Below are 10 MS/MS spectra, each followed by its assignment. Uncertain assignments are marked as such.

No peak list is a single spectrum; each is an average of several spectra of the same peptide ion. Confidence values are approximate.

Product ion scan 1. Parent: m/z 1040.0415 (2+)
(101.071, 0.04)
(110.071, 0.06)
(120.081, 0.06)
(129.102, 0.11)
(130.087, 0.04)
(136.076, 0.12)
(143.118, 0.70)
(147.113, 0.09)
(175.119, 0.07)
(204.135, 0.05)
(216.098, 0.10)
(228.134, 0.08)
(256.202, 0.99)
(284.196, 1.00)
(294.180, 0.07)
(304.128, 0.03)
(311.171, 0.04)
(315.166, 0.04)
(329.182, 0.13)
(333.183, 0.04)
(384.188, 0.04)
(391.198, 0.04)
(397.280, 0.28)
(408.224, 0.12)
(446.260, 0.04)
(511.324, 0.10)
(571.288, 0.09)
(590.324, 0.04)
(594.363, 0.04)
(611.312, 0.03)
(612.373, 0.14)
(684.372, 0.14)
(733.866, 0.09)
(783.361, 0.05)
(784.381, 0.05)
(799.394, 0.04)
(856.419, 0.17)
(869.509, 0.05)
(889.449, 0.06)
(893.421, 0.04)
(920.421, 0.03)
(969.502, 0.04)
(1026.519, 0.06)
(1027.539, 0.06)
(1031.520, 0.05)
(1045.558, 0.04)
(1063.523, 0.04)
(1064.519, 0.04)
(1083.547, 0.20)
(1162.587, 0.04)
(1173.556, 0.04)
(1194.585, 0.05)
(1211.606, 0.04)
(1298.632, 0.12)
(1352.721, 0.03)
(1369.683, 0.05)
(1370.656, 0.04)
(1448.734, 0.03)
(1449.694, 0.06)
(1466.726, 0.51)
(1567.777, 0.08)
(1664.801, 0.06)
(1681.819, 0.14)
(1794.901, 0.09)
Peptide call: [Carboxymethyl]-ILINTPASQGGIGDLYNFK [99%]
Assignments: 147.11 is y1 +K | 294.18 is y2 +F | 408.22 is y3 +N | 571.29 is y4 +Y | 684.37 is y5 +L | 799.39 is y6 +D | 856.42 is y7 +G | 969.50 is y8 +I | 1026.52 is y9 +G | 1083.55 is y10 +G | 1211.61 is y11 +Q | 1298.63 is y12 +S | 1369.68 is y13 +A | 1466.73 is y14 +P | 733.87 is y14++ | 1567.78 is y15 +T | 1681.82 is y16 +N | 1794.90 is y17 +I | 129.10 is y1-H2O | 130.09 is y1-NH3 | 391.20 is y3-NH3 | 1194.59 is y11-NH3 | 1449.69 is y14-NH3 | 1664.80 is y16-NH3 | 889.45 is y17-NH3++ | 1031.52 is precursor-NH3++ | 228.13 is GGI internal | 311.17 is INT-H2O internal | 329.18 is INT internal | 384.19 is NTPA internal | 101.07 is immonium Q | 120.08 is immonium F | 136.08 is immonium Y | 1027.54 is y9 iso1

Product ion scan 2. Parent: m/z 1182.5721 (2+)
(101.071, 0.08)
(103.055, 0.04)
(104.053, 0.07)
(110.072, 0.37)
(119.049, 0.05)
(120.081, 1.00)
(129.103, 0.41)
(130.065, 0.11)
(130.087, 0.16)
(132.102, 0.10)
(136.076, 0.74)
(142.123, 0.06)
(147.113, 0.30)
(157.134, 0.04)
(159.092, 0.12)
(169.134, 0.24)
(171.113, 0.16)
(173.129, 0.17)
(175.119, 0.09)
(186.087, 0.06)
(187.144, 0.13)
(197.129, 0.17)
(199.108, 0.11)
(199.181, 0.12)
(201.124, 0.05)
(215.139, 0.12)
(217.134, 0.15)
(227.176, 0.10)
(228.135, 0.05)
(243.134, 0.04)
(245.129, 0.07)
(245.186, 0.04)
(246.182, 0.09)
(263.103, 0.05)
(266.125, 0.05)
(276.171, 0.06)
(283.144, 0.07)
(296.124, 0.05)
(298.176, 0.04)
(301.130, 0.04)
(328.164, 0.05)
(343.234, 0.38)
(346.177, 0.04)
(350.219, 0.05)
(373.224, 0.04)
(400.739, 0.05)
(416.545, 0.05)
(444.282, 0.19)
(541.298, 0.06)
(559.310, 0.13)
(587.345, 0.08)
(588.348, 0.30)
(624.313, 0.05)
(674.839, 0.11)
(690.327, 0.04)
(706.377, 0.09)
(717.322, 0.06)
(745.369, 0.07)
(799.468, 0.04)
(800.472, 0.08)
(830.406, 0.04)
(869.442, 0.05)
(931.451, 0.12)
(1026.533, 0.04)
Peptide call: TPFKLEFYHQGM[Oxidation]YFDTPVK [98%]
Assignments: 147.11 is y1 +K | 246.18 is y2 +V | 343.23 is y3 +P | 444.28 is y4 +T | 559.31 is y5 +D | 706.38 is y6 +F | 869.44 is y7 +Y | 199.11 is b2 +TP | 346.18 is b3 +F | 1026.53 is b8 | 674.84 is b11++ +HQG | 129.10 is y1-H2O | 130.09 is y1-NH3 | 541.30 is y5-H2O | 328.16 is b3-H2O | 171.11 is a2 | 169.13 is PV-CO internal | 186.09 is QG internal | 197.13 is PV internal | 215.14 is LE-CO internal | 217.13 is PF-CO internal | 243.13 is LE internal | 245.13 is PF internal | 263.10 is FD internal | 266.13 is HQ internal | 276.17 is FK internal | 298.18 is TPV internal | 301.13 is YH internal | 373.22 is PFK internal | 101.07 is immonium Q | 104.05 is immonium M | 110.07 is immonium H | 120.08 is immonium F | 136.08 is immonium Y

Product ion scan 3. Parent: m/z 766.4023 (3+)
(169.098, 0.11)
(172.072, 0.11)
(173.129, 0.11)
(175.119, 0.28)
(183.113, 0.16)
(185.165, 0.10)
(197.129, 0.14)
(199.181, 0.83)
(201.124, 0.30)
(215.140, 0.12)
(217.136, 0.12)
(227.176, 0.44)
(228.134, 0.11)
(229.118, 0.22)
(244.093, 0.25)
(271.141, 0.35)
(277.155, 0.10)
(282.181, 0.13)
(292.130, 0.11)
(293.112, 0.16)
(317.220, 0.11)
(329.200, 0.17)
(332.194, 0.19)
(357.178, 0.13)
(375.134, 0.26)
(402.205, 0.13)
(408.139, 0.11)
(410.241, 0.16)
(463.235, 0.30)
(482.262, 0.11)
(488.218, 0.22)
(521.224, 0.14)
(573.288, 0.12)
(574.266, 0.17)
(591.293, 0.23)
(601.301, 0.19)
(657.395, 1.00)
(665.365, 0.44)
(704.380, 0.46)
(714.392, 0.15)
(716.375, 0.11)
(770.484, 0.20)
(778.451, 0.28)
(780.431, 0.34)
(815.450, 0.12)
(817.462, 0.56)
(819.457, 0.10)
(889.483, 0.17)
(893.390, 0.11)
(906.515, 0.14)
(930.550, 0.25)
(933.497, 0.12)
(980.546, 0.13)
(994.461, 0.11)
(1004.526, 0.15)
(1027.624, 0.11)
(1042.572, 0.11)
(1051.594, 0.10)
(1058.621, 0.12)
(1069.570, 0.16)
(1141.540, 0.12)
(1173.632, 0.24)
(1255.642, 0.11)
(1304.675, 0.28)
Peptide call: NGVIQGFVVQDAYQIGYQGIK [99%]
Assignments: 317.22 is y3 +GIK | 665.37 is y6 +GYQ | 778.45 is y7 +I | 906.52 is y8 +Q | 1069.57 is y9 +Y | 1255.64 is y11 +DA | 172.07 is b2 +NG | 271.14 is b3 +V | 716.38 is b7 | 815.45 is b8 +V | 1042.57 is b10 +VQ | 889.48 is y8-NH3

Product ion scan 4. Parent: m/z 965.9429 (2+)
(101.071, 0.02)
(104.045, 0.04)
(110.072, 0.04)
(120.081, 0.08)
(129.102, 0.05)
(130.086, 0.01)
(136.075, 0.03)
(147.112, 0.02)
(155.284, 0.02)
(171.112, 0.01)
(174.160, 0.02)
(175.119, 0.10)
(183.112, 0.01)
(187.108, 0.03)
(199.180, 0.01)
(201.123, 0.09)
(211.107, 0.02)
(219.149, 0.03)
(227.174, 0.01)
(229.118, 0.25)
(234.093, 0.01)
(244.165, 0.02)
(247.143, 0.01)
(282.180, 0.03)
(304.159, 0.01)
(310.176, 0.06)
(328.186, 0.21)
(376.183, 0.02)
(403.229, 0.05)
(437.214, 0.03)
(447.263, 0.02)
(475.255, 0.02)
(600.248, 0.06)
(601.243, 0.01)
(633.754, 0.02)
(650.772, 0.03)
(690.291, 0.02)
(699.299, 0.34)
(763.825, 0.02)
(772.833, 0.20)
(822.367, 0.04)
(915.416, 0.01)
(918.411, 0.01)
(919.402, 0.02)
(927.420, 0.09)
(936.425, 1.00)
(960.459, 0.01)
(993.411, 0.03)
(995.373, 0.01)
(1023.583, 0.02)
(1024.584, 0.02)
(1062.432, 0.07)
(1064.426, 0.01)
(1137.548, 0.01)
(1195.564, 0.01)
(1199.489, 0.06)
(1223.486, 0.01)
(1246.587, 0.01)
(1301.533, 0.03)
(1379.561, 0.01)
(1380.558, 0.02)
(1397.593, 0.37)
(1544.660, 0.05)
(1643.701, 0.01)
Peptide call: EVVFPTHC[Carbamidomethyl]PVCGSDVER [90%]
Assignments: 175.12 is y1 +R | 304.16 is y2 +E | 403.23 is y3 +V | 229.12 is b2 +EV | 328.19 is b3 +V | 475.26 is b4 +F | 211.11 is b2-H2O | 310.18 is b3-H2O | 201.12 is a2 | 447.26 is a4 | 110.07 is immonium H | 120.08 is immonium F

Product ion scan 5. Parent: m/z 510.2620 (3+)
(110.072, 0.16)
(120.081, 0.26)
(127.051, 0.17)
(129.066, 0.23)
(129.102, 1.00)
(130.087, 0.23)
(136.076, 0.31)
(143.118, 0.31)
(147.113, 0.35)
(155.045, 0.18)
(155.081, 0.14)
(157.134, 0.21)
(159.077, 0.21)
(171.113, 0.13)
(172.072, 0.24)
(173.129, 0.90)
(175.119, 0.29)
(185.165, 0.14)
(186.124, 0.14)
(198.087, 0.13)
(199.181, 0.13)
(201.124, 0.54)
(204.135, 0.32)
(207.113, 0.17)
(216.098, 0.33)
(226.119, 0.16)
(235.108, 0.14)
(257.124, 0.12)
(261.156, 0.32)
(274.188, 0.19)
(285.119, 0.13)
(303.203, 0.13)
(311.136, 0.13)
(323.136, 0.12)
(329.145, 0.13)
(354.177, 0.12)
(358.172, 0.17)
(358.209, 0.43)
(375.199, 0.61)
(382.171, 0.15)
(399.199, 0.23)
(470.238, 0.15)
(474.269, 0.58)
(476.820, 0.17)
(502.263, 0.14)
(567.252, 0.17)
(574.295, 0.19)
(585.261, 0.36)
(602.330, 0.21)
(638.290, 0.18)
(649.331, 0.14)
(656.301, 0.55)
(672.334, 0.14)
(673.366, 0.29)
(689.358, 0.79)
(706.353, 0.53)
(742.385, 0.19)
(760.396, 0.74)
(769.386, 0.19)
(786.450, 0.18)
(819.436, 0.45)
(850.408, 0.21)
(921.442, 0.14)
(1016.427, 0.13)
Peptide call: AGAQAADALASQVNNK [99%]
Assignments: 147.11 is y1 +K | 261.16 is y2 +N | 375.20 is y3 +N | 474.27 is y4 +V | 602.33 is y5 +Q | 689.36 is y6 +S | 760.40 is y7 +A | 129.07 is b2 +AG | 399.20 is b5 +AQA | 470.24 is b6 +A | 585.26 is b7 +D | 656.30 is b8 +A | 769.39 is b9 +L | 129.10 is y1-H2O | 130.09 is y1-NH3 | 358.17 is y3-NH3 | 672.33 is y6-NH3 | 742.39 is y7-H2O | 311.14 is b4-NH3 | 382.17 is b5-NH3 | 567.25 is b7-H2O | 638.29 is b8-H2O | 257.12 is GAQ internal | 329.15 is AADA internal

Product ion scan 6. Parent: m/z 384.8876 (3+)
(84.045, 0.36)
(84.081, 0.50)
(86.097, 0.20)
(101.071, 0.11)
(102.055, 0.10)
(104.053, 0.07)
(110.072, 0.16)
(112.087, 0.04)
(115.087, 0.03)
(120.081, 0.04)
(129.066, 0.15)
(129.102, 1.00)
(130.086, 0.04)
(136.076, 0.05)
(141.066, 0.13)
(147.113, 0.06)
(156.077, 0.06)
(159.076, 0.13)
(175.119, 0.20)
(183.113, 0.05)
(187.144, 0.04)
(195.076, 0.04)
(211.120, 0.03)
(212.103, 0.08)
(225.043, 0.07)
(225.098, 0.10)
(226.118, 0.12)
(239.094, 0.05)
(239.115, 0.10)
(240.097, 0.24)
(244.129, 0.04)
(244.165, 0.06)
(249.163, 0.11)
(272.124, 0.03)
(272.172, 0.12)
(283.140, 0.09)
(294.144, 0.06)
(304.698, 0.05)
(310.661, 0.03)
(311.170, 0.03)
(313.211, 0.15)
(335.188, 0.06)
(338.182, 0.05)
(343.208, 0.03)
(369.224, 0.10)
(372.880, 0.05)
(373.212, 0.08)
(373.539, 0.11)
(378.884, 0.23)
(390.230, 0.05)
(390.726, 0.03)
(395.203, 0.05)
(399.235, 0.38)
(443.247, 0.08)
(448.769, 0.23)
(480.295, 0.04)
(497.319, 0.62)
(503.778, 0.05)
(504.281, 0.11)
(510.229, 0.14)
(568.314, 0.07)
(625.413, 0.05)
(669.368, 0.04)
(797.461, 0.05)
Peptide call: QQVGDKPRPK [99%]
Assignments: 147.11 is y1 +K | 244.17 is y2 +P | 497.32 is y4 +PR | 249.16 is y4++ | 625.41 is y5 +K | 313.21 is y5++ | 797.46 is y7 +GD | 399.24 is y7++ | 448.77 is y8++ +V | 503.78 is b9++ | 129.10 is y1-H2O | 130.09 is y1-NH3 | 480.30 is y4-NH3 | 304.70 is y5-NH3++ | 390.23 is y7-H2O++ | 390.73 is y7-NH3++ | 504.28 is y9-NH3++ | 239.12 is b2-H2O | 240.10 is b2-NH3 | 338.18 is b3-H2O | 395.20 is b4-H2O | 510.23 is b5-H2O | 101.07 is a1 | 378.88 is precursor-H2O+++ | 272.12 is VGD internal | 84.05 is immonium Q-NH3 | 84.08 is immonium K-NH3 | 112.09 is immonium R-NH3

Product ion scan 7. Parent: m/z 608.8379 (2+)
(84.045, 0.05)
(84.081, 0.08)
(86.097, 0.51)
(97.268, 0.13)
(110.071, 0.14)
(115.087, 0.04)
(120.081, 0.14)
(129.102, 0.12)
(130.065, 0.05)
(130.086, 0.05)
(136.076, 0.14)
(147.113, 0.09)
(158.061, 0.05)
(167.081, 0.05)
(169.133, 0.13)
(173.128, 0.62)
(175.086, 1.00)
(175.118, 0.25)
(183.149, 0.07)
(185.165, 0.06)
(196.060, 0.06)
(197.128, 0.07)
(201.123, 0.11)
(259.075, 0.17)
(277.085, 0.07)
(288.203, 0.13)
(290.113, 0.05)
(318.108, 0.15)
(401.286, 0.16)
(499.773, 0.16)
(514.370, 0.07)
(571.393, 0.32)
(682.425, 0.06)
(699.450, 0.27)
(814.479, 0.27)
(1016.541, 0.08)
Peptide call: SLW[Oxidation]DQGIILR [99%]
Assignments: 175.12 is y1 +R | 288.20 is y2 +L | 401.29 is y3 +I | 514.37 is y4 +I | 571.39 is y5 +G | 699.45 is y6 +Q | 814.48 is y7 +D | 1016.54 is y8 +W[Oxidation] | 201.12 is b2 +SL | 682.43 is y6-NH3 | 499.77 is y8-H2O++ | 173.13 is a2 | 290.11 is W[Oxidation]D-CO internal | 318.11 is W[Oxidation]D internal | 84.05 is immonium Q-NH3 | 86.10 is immonium L/I

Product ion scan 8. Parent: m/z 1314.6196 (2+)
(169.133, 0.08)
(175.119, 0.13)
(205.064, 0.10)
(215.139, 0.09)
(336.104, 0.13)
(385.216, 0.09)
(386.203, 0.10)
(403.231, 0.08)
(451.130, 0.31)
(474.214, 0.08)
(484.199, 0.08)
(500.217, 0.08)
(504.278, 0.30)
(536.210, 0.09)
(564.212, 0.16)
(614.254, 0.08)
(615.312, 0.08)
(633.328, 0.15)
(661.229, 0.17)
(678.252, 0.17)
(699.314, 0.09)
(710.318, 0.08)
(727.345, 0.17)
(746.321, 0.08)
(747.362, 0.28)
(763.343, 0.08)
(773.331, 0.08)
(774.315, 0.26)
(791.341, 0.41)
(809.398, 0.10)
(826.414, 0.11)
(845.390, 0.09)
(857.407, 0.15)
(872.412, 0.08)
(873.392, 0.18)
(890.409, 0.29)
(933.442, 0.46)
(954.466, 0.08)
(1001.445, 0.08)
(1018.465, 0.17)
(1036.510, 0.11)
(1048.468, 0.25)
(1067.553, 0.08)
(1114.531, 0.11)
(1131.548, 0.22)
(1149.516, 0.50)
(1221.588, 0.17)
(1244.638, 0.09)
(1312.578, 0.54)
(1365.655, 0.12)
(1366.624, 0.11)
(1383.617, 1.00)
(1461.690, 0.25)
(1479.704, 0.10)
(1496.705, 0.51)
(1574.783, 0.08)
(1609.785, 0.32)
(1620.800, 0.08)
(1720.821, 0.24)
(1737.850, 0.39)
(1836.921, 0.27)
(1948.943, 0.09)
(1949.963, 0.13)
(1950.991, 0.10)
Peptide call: M[Oxidation]GMDLNLVQ[Deamidated]LIAYTDWNETQQK [85%]; MGM[Oxidation]DLNLVQ[Deamidated]LIAYTDWNETQQK [15%]
Assignments (top candidate): 403.23 is y3 +QQK | 504.28 is y4 +T | 747.36 is y6 +NE | 933.44 is y7 +W | 1048.47 is y8 +D | 1149.52 is y9 +T | 1312.58 is y10 +Y | 1383.62 is y11 +A | 1496.71 is y12 +I | 1609.79 is y13 +L | 1950.99 is y16 +LVQ[Deamidated] | 205.06 is b2 +M[Oxidation]G | 336.10 is b3 +M | 451.13 is b4 +D | 564.21 is b5 +L | 678.25 is b6 +N | 791.34 is b7 +L | 890.41 is b8 +V | 385.22 is y3-H2O | 386.20 is y3-NH3 | 615.31 is y5-H2O | 1720.82 is y14-H2O | 500.22 is b5-CH4SO | 614.25 is b6-CH4SO | 661.23 is b6-NH3 | 727.35 is b7-CH4SO | 773.33 is b7-H2O | 774.32 is b7-NH3 | 826.41 is b8-CH4SO | 873.39 is b8-NH3 | 1001.45 is b9-H2O | 1114.53 is b10-H2O | 763.34 is a7

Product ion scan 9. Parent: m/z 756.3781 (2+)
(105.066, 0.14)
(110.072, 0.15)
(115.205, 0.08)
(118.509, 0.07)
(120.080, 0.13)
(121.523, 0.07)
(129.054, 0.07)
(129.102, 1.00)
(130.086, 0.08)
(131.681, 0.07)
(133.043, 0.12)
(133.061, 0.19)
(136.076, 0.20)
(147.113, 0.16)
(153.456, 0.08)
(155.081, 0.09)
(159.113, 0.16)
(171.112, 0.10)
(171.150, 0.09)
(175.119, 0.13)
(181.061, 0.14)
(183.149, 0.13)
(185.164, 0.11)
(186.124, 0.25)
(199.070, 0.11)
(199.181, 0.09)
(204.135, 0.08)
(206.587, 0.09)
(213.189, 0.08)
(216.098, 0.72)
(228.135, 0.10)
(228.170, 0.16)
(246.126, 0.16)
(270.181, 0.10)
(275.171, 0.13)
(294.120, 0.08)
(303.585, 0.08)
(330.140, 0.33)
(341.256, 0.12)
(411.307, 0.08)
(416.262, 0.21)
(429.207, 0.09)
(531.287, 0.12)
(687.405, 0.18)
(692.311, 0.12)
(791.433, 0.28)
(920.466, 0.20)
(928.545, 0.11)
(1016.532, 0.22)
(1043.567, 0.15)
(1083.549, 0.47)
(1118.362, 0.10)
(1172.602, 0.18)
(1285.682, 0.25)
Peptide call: SQNVYQ[Deamidated]FIDLQR [99%]
Assignments: 175.12 is y1 +R | 416.26 is y3 +LQ | 531.29 is y4 +D | 791.43 is y6 +FI | 1083.55 is y8 +YQ[Deamidated] | 216.10 is b2 +SQ | 330.14 is b3 +N | 429.21 is b4 +V | 199.07 is b2-NH3 | 120.08 is immonium F | 136.08 is immonium Y

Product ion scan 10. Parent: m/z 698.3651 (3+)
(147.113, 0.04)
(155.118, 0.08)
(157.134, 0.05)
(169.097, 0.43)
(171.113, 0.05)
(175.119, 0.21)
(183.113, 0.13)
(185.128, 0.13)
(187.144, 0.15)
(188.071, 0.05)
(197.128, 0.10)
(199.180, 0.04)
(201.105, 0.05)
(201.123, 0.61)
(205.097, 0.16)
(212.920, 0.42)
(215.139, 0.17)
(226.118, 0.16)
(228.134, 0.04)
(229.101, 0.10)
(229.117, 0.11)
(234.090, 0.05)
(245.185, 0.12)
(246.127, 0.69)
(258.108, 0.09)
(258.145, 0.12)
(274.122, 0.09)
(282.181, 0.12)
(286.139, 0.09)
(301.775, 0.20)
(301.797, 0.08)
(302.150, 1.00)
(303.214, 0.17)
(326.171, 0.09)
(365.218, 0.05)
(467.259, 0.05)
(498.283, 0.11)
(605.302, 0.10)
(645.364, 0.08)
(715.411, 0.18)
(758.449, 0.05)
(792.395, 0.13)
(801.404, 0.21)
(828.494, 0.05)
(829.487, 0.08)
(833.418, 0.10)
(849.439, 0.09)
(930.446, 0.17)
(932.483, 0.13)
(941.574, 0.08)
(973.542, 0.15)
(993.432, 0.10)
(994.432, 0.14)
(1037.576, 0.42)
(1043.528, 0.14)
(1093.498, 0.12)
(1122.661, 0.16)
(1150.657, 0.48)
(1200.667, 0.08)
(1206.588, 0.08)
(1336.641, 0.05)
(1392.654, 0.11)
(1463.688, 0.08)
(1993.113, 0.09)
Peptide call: [Carbamyl]-C[Carbamidomethyl]TQELLFGKGSALINDKR [45%]; C[Carbamidomethyl]TQELLFGK[Carbamyl]GSALINDKR [45%]
Assignments (top candidate): 175.12 is y1 +R | 303.21 is y2 +K | 645.36 is y5 +IND | 758.45 is y6 +L | 829.49 is y7 +A | 973.54 is y9 +GS

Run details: The sample originates from Escherichia coli. Fragmentation was done with HCD.